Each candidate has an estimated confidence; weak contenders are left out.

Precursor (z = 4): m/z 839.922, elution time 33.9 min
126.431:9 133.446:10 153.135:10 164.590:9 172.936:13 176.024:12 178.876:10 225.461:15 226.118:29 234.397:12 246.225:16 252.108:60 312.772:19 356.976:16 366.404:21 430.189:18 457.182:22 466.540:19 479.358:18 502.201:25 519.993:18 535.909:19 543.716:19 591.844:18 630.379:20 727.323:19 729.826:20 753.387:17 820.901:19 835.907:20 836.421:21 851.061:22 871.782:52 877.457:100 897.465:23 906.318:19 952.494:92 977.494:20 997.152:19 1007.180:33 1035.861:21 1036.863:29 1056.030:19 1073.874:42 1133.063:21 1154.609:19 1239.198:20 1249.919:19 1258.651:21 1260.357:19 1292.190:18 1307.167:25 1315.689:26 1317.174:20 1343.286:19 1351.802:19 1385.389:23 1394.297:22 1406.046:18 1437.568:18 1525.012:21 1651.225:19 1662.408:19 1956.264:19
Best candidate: no reliable match
Neutral mass: 3355.659 Da

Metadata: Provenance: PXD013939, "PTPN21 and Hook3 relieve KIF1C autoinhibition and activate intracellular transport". The sample analysed here came from Homo sapiens. Sample conditions: material: purified recombinant KIF1C-GFP; treatment: none (KIF1C alone); salt: 150 mM NaCl. Digestion: trypsin. Run on Orbitrap Fusion.